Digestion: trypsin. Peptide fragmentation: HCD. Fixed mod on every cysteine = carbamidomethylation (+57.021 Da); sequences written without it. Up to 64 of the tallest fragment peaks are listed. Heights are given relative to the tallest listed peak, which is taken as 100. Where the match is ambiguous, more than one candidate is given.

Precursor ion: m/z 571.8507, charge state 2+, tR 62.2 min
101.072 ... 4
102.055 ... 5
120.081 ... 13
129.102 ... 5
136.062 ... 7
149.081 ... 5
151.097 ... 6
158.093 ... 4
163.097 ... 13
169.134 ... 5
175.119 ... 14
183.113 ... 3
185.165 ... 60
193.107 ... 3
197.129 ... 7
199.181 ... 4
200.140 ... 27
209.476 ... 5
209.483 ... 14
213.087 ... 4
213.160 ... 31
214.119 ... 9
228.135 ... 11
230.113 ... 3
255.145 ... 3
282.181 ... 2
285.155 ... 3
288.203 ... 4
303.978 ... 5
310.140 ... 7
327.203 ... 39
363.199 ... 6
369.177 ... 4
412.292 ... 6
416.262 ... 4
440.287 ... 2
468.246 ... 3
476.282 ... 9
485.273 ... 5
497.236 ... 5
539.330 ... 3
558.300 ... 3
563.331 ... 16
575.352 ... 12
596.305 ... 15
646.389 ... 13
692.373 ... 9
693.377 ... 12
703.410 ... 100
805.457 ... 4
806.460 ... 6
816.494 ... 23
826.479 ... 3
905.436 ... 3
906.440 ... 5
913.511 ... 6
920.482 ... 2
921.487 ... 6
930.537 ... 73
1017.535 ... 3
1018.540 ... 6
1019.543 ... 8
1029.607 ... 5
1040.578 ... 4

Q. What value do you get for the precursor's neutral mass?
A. Evaluating 2 × (m/z − 1.00728) gives 1141.687 Da.

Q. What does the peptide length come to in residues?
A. Residue count: 11.

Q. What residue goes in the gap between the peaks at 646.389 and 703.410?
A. The match is glycine (G): gap 57.021, residue mass 57.021.

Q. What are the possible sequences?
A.
  IVNIGAVLSTR, almost certain

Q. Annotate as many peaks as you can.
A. 703.410 is y7 | 930.537 is y9 | 185.165 is a2 | 327.203 is b3 | 213.160 is b2 | 200.140 is internal NI-CO | 816.494 is y8 | 563.331 is parent-NH3++ | 175.119 is y1 | 646.389 is y6 | 575.352 is y5 | 228.135 is internal NI | 476.282 is y4 | 214.119 is internal VN | 412.292 is a4 | 913.511 is y9-NH3 | 363.199 is y3 | 1029.607 is y10 | 158.093 is y1-NH3 | 285.155 is internal NIG | 440.287 is b4
Probably mixed in: VPVGDQPPDIEFQIR, charge 3, m/z 570.63; its peaks: 197.129 is b2 | 288.203 is y2 | 416.262 is y3 | 468.246 is b5 | 596.305 is b6 | 692.373 is y5 | 805.457 is y6 | 905.436 is b9 | 920.482 is y7 | 1017.535 is y8